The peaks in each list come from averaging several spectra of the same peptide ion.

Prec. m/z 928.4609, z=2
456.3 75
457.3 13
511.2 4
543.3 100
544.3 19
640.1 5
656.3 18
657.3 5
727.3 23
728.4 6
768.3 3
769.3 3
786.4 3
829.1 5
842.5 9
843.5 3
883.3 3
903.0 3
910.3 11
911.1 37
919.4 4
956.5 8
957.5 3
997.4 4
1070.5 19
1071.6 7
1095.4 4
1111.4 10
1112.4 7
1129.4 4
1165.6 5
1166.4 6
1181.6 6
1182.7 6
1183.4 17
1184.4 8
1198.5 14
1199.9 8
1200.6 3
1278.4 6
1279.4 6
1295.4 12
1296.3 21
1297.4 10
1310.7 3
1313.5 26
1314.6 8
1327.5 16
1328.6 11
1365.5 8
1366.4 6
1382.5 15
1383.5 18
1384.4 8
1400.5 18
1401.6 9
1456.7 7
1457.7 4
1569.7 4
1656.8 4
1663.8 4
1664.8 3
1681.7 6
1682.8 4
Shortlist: {"QASLEEQNNDALSPAIR": "very high"}
Calculated mass: 1854.9072 Da
Explained intensity: 77%
Source protein: Dihydrolipoyllysine-residue succinyltransferase component of 2-oxoglutarate dehydrogenase complex (sucB, P0AFG6)
Residues: 103-119
Order not shown by the fragments: Q1-A2, P14-I16
Assignments: y4 = 456.3, y5 +S = 543.3, y6 +L = 656.3, y7 +A = 727.3, y8 +D = 842.5, y9 +N = 956.5, y10 +N = 1070.5, y11 +Q = 1198.5, y12 +E = 1327.5, y13 +E = 1456.7, y14 +L = 1569.7, y15 +S = 1656.8, b7 = 786.4, b10 +NND = 1129.4, b12 +AL = 1313.5, b13 +S = 1400.5, b16 +PAI = 1681.7, b5-H2O = 511.2, b6-H2O = 640.1, b7-H2O = 768.3, b8-NH3 = 883.3, b9-NH3 = 997.4, b10-H2O = 1111.4, b11-NH3 = 1183.4, b12-H2O = 1295.4, b13-H2O = 1382.5, b13-NH3 = 1383.5, b16-H2O = 1663.8, p-H2O^2+ = 919.4, y4 isotope = 457.3, y5 isotope = 544.3, y6 isotope = 657.3, y7 isotope = 728.4, y8 isotope = 843.5, y9 isotope = 957.5, y10 isotope = 1071.6, b11-NH3 isotope = 1184.4, b12 isotope = 1314.6, y12 isotope = 1328.6, b13-NH3 isotope = 1384.4, b13 isotope = 1401.6, y13 isotope = 1457.7, b16 isotope = 1682.8

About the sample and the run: Sample source (organism): Escherichia coli. Method used for fragmentation: CID. Expect fragment mass errors of up to 0.5 m/z.